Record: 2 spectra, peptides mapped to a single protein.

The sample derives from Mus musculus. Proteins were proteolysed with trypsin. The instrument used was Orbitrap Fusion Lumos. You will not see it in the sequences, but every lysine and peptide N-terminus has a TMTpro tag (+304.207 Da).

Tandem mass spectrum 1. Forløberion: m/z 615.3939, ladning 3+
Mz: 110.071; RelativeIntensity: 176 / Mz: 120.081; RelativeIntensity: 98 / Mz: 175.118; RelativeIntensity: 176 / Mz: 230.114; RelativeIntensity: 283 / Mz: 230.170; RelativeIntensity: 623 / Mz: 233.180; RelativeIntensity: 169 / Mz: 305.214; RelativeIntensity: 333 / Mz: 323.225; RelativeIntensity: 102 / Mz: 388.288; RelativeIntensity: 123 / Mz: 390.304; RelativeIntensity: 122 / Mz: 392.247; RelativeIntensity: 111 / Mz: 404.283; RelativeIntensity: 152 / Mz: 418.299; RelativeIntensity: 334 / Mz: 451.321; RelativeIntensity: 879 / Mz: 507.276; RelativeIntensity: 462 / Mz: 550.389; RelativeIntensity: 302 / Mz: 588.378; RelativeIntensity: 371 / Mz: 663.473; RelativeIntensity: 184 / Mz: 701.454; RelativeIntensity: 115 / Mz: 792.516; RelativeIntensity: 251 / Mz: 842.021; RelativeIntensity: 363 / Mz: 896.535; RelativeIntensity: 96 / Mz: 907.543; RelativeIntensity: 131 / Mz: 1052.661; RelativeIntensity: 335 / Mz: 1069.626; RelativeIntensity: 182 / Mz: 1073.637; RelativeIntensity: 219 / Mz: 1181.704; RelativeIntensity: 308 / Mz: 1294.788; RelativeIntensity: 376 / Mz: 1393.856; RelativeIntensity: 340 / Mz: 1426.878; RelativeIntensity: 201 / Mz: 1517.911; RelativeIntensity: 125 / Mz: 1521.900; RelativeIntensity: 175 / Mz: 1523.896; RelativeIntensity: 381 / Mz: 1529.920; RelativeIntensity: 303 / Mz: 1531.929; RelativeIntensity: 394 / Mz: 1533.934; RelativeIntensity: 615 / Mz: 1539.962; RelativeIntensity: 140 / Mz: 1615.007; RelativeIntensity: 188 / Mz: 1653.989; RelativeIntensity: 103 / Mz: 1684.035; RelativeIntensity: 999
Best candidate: LSKDELVK (0.99)
Labelled peaks: 305.214 is tag ion; 390.304 is a1; 418.299 is b1; 451.321 is y1; 550.389 is y2; 663.473 is y3; 792.516 is y4; 907.543 is y5; 1052.661 is b4; 1181.704 is b5; 1294.788 is b6; 1393.856 is b7; 1426.878 is y7

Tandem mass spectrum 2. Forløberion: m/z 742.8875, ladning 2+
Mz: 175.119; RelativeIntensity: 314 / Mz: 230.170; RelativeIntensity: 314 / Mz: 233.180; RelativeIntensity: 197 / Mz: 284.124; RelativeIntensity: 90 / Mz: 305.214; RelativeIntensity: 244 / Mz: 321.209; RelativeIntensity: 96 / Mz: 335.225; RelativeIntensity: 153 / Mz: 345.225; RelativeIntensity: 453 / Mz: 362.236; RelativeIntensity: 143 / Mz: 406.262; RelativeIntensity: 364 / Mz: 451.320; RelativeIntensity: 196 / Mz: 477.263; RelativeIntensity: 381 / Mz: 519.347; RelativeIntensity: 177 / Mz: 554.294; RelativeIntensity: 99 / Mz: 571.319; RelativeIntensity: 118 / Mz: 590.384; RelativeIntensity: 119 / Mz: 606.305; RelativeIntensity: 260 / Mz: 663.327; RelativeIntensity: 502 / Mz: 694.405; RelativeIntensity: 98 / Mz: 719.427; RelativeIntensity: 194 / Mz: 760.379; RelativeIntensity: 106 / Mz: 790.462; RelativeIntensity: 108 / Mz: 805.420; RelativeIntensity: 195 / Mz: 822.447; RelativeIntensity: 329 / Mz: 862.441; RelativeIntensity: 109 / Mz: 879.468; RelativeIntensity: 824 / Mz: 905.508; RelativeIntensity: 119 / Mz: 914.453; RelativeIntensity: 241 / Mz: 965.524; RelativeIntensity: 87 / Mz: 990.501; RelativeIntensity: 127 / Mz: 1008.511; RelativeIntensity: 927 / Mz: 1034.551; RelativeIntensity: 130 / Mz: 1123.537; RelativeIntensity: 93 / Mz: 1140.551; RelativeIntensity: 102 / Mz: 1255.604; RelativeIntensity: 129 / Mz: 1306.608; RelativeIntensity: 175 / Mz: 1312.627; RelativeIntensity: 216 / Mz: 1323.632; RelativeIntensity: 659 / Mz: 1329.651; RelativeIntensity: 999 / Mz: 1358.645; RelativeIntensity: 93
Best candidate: GDEGPPGPEGLR (0.99)
Labelled peaks: 175.119 is y1; 284.124 is int EGP; 305.214 is tag ion; 345.225 is y3; 362.236 is b1; 477.263 is b2; 554.294 is y5-NH3; 571.319 is y5; 606.305 is b3; 663.327 is b4; 760.379 is b5; 805.420 is y8-NH3; 822.447 is y8; 862.441 is y9-NH3; 879.468 is y9; 914.453 is b7; 990.501 is y10-H2O; 1008.511 is y10; 1123.537 is y11; 1140.551 is b9

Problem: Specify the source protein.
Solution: Collagen alpha-1(VI) chain (Col6a1, Q04857).

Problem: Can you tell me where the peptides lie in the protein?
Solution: GDEGPPGPEGLR (478-489), LSKDELVK (644-651).

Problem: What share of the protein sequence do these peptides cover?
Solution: Coverage by residue: 20 of 1025 (2%).